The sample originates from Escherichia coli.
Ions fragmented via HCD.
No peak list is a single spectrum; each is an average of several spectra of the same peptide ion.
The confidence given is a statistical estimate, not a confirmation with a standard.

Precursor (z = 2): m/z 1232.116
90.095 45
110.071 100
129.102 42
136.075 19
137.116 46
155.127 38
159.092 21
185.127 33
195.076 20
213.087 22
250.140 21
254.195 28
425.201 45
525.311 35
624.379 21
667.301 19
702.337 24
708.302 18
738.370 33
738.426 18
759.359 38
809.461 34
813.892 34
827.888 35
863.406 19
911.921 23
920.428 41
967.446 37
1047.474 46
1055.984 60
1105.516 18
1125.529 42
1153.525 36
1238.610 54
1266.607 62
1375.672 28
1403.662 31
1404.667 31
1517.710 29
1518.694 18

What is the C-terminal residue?
Lysine, written K.

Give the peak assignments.
110.071 [imm(H)]; 1266.607 [b11]; 1055.984 [b19++]; 1238.610 [a11]; 137.116 [y1-H2O]; 1047.474 [b19-NH3++]; 425.201 [b3]; 1125.529 [a10]; 920.428 [b16++]; 759.359 [b13++]; 155.127 [y1]; 967.446 [b9]; 1153.525 [b10]; 827.888 [b14++]; 525.311 [y5]; 809.461 [y8]; 1404.667 [b12 M+1]; 1403.662 [b12]; 1517.710 [b13]; 1375.672 [a12]; 254.195 [y2]; 702.337 [b12++]; 911.921 [b16-NH3++]; 624.379 [y6]; 159.092 [imm(W)]; 667.301 [b6]; 863.406 [b15++]; 1105.516 [b20++]; 1518.694 [b13 M+1]; 738.426 [y7]

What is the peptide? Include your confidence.
R[Label:13C(6)15N(4)]EEGGQVSNWLHNHANVGDVVK[Label:13C(6)15N(2)] 99%

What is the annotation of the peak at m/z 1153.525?
The peak at m/z 1153.525 belongs to b10, i.e. the first 10 residues (REEGGQVSNW), charge 1+.